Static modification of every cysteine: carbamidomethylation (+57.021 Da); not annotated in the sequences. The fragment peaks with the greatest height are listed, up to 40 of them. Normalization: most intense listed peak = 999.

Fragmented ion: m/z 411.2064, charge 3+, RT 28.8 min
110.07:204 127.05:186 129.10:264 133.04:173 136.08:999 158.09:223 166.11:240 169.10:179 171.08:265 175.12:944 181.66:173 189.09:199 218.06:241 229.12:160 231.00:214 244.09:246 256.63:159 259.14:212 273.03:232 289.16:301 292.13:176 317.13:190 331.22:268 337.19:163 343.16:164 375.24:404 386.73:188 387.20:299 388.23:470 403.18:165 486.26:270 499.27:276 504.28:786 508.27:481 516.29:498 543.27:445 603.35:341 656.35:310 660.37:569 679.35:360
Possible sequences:
* TDGGEVIGGDRR (strong)
Mods: none
Elemental formula: C48H82N18O20
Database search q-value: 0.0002
Source protein: aldehyde dehydrogenase (NAD(+)) (pcd, L7N650)
Stretches of unproven order: T1-D2, G3-E5, I7-D10
Ions assigned: 158.09: y1-17, 166.11: y2(2+), 175.12: y1, 189.09: a2, 244.09: int(GGE), 331.22: y2, 337.19: y6(2+), 343.16: int(GGEV), 386.73: y7(2+), 499.27: y10-18(2+), 508.27: y10(2+), 656.35: y6-17
Further peaks fit a co-eluting peptide: CGVEVTR, charge 2, m/z 410.70; its peaks: 218.06: b2, 317.13: b3, 375.24: y3, 504.28: y4, 603.35: y5, 660.37: y6

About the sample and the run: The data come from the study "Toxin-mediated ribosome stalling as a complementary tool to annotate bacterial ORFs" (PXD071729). Organism of origin: Mycobacterium tuberculosis H37Rv. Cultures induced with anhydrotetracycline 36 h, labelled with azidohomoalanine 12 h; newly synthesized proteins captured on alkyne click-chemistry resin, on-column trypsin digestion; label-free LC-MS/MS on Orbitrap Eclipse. Enzyme used for proteolysis: trypsin. The peptides were measured on Orbitrap Eclipse.